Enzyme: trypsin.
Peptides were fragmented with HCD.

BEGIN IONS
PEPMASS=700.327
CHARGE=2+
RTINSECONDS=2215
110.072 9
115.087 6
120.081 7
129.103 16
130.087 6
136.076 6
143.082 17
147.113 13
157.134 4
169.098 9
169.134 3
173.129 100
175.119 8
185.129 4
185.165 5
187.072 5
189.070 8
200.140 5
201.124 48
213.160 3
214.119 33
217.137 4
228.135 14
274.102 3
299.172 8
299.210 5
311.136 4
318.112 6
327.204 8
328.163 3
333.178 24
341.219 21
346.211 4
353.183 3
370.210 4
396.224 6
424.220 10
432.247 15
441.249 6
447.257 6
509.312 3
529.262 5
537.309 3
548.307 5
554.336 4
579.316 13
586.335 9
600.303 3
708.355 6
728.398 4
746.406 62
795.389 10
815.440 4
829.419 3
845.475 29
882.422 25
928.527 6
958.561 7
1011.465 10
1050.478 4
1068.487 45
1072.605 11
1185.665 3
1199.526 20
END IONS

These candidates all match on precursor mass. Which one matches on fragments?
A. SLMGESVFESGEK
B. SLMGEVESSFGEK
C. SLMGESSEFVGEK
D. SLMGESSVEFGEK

C, sequence SLMGESSEFVGEK.

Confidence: 99%
Ion assignments:
147.11	y1
333.18	y3
432.25	y4
579.32	y5
708.36	y6
795.39	y7
882.42	y8
1011.47	y9
1068.49	y10
1199.53	y11
201.12	b2
129.10	y1-H2O
130.09	y1-NH3
1050.48	y10-H2O
173.13	a2
187.07	internal-GE
189.07	internal-MG
274.10	internal-GES
318.11	internal-MGE
120.08	imm F